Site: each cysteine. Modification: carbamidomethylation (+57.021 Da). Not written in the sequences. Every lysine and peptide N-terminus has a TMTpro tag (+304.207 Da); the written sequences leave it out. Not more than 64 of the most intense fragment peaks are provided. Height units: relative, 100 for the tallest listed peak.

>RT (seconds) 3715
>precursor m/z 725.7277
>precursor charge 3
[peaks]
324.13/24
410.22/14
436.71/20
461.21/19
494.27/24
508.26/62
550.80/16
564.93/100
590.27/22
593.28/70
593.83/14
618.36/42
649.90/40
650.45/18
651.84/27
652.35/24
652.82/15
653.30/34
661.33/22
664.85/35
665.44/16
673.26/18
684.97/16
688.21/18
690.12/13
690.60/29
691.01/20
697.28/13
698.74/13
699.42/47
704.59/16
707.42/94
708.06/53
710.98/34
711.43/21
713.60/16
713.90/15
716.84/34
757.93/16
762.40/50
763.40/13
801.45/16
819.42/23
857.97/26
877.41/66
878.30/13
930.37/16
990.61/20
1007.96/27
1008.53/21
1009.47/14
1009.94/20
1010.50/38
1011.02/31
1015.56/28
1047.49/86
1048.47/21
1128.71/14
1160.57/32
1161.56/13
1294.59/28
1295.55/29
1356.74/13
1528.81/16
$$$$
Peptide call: RADATPVIGLDTAENATR [0.99]
PTMs: only the fixed ones
Formula: C85[13C]7H156N26[15N]2O32
Precursor error: -0.2 ppm
Intensity explained: 51%
Bond coverage: 10 of 17
Precursor neutral mass: 2174.161 Da
Order taken from the database: R1-D3, A4-T5, P6-V7, N15-R18
Ions assigned:
461.21 y4
590.27 y5
661.33 y6
762.40 y7
877.41 y8
990.61 y9
1047.49 y10
1160.57 y11
1356.74 y13
1528.81 y15
324.13 b3^2
819.42 b5
410.22 b5^2
1015.56 b7
508.26 b7^2
1128.71 b8
564.93 b8^2
593.28 b9^2
649.90 b10^2
707.42 b11^2
757.93 b12^2
801.45 b5-H2O
857.97 y17^2 or b14^2
763.40 y7 iso1
878.30 y8 iso1
1048.47 y10 iso1
1161.56 y11 iso1

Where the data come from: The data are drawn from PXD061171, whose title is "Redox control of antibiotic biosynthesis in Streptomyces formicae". The origin of the sample is Streptomyces formicae. Experimental condition: material: whole-cell biomass; medium: SFM agar; time: 5 days growth. Proteins were digested with trypsin. Data were collected with CID fragmentation on Orbitrap Eclipse. The fragment scans are low resolution (about ±0.5 m/z).